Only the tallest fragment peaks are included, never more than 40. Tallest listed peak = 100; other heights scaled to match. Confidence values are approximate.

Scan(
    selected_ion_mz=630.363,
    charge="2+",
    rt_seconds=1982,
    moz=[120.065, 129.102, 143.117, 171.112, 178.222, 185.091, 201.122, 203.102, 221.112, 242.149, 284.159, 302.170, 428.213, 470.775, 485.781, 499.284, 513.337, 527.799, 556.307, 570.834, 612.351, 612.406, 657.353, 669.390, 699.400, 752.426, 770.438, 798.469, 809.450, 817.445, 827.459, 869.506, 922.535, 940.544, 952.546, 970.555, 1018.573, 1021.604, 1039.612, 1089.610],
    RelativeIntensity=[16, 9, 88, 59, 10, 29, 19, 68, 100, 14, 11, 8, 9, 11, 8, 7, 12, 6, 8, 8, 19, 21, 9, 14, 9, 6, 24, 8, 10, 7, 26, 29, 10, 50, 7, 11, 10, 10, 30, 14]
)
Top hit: AVAGEKIGTLVTT [0.95]
Theoretical neutral mass: 1258.7133 Da
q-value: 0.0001
Protein's organism: Mycolicibacterium smegmatis
Order taken from the database: A1-V2, G4-E5, G8-T9
Fragment assignments: y1 at 120.065, y2 at 221.112, y10 at 1018.573, y11 at 1089.610, b2 at 171.112, b3 at 242.149, b5 at 428.213, b6 at 556.307, b7 at 669.390, b9 at 827.459, b10 at 940.544, b10++ at 470.775, b11 at 1039.612, b12++ at 570.834, y2-H2O at 203.102, y3-H2O at 302.170, b9-H2O at 809.450, b10-H2O at 922.535, b11-H2O at 1021.604, a2 at 143.117, internal-VT at 201.122

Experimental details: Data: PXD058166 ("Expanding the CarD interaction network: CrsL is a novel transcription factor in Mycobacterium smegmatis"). Organism(s): Mycolicibacterium smegmatis. Sample details: material: cells; genotype: ApeB-FLAG; treatment: anhydrotetracycline induction; dose: 10 ng/mL anhydrotetracycline; time: stationary phase (24 h); medium: Middlebrook 7H9 with 0.2% glycerol and 0.05% Tween 80; extract: anti-FLAG immunoprecipitation eluate. Proteolysis was carried out with trypsin. Data were collected with HCD fragmentation on Orbitrap Fusion Lumos.